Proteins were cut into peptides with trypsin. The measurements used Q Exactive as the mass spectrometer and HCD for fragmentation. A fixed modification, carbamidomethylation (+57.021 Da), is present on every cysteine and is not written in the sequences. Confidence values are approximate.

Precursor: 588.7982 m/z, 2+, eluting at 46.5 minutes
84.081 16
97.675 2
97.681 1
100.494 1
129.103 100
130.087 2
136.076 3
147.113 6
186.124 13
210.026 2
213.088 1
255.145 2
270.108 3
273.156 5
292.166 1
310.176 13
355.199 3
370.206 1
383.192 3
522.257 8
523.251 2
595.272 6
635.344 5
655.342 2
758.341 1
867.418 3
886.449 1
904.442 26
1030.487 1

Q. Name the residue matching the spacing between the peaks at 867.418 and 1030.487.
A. The gap is 163.069, which matches tyrosine (Y), residue mass 163.063.

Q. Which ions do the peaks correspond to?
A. {"y1": 147.113, "y2": 310.176, "y4": 522.257, "y5": 635.344, "y8": 904.442, "b3": 273.156, "b4": 370.206, "b7": 655.342, "b9": 867.418, "b10": 1030.487, "y1-H2O": 129.103, "y1-NH3": 130.087, "y2-H2O": 292.166, "b3-H2O": 255.145, "int PGD": 270.108, "int PGDL": 383.192, "int PGDLPD": 595.272, "Imm-K-NH3": 84.081, "Imm-Y": 136.076}

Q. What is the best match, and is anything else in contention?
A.
1. SGKPGDLPDYK [almost certain, 99%]

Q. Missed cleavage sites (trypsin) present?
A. None.

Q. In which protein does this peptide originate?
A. Uncharacterized protein (LtaPh_0700700, A0A640K9E5, Leishmania tarentolae), residues 64 to 74.

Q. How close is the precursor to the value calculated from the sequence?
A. Theoretical m/z 588.7984; mass error -0.3 ppm.

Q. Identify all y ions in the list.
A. y1, y2, y4, y5 and y8.